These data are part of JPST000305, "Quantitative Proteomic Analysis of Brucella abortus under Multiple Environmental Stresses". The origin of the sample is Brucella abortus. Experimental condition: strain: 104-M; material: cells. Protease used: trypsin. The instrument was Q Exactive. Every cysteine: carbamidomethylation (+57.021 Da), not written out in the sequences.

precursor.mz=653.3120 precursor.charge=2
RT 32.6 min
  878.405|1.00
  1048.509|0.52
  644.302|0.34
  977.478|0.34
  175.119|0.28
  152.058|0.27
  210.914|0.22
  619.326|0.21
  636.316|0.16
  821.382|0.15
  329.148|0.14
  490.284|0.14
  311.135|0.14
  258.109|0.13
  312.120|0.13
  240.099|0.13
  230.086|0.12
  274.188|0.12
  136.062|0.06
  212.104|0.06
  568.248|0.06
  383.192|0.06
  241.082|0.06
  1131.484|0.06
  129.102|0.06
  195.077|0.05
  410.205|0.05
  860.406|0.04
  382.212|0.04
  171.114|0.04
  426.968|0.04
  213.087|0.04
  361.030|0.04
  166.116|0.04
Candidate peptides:
* QEAVGSDEAMIR (prob. 0.99)
Chemical formula: C52H88N16O21S; Mass error: +4.9 ppm; Share of listed intensity explained: 73%; Species: Brucella abortus; Residues whose order the peaks leave open: Q1-E2, S6-D7, A9-I11
Peak labels:
  175.119 y1
  490.284 y4
  619.326 y5
  821.382 y7
  878.405 y8
  977.478 y9
  1048.509 y10
  258.109 b2
  329.148 b3
  1131.484 b11
  860.406 y8-H2O
  240.099 b2-H2O
  241.082 b2-NH3
  311.135 b3-H2O
  312.120 b3-NH3
  410.205 b4-H2O
  644.302 precursor-H2O(2+)
  171.114 internal AV